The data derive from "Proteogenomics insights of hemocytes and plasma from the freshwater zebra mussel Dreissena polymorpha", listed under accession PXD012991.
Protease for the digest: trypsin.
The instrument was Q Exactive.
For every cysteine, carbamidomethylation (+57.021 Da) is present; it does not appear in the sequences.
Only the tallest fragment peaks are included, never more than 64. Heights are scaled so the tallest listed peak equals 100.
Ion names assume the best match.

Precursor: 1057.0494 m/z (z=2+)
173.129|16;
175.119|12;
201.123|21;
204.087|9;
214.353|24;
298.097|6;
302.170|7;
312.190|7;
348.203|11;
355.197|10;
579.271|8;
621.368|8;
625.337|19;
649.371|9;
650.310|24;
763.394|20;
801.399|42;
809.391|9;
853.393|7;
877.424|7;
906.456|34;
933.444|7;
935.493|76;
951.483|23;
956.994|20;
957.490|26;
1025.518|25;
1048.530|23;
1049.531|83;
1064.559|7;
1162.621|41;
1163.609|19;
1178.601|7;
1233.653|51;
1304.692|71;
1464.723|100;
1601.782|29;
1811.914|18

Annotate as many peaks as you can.
y13 = 1464.723; y9 = 1049.531; y8 = 935.493; y12 = 1304.692; y11 = 1233.653; y14²⁺ = 801.399; y10 = 1162.621; y16²⁺ = 906.456; y14 = 1601.782; y17²⁺+i = 957.490; internal-PLHCAA = 650.310; b9 = 951.483; precursor-NH3²⁺ = 1048.530; b2 = 201.123; y17²⁺ = 956.994; y5 = 625.337; y16 = 1811.914; a2 = 173.129; y1 = 175.119; internal-PLH = 348.203; b6 = 649.371; b7 = 809.391; a6 = 621.368; internal-PLHCA = 579.271; b3 = 302.170; b11 = 1178.601; b9-H2O = 933.444; b10 = 1064.559; internal-ITP = 312.190; internal-HC = 298.097

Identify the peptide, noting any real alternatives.
1. SITPLHCAAINPNVSYLSR (confident)